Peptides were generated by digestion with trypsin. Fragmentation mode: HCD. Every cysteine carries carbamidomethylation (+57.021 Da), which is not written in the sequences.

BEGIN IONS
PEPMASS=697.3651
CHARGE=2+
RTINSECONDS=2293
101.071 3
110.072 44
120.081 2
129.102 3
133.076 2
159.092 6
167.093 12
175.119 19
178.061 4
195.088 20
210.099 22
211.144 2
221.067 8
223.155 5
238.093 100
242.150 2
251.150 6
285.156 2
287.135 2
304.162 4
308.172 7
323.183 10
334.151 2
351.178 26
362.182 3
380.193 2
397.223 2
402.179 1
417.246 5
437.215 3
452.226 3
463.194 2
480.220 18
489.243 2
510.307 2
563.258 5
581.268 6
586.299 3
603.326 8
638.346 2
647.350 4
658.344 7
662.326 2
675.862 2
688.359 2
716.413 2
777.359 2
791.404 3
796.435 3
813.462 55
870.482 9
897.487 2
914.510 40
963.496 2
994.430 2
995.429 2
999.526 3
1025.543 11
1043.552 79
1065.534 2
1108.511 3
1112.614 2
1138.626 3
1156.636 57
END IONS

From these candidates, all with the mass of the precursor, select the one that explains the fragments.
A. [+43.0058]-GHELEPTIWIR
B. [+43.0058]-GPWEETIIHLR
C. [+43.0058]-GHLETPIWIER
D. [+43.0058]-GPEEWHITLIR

Candidate C, [+43.0058]-GHLETPIWIER. b and y ions matched: 6 for A, 2 for B, 16 for C and 2 for D.

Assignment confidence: 85%
Labelled peaks:
  238.093 b2
  1043.552 y8
  1156.636 y9
  813.462 y6
  110.072 Imm-H
  914.510 y7
  351.178 b3
  210.099 a2
  175.119 y1
  480.220 b4
  1025.543 y8-H2O
  323.183 a3
  603.326 y4
  251.150 internal HL
  581.268 b5
  159.092 Imm-W
  563.258 b5-H2O
  417.246 y3
  223.155 internal HL-CO
  304.162 y2
  647.350 y10 2+
  796.435 y6-NH3
  452.226 a4
  1138.626 y9-H2O
  586.299 y4-NH3
  362.182 internal HLE-H2O
  791.404 b7
  688.359 precursor-H2O 2+
  397.223 internal PIW
  287.135 y2-NH3
  638.346 y10-H2O 2+
  380.193 internal HLE
  897.487 y7-NH3
  510.307 internal PIWI
  716.413 y5
  489.243 b8 2+
  211.144 internal PI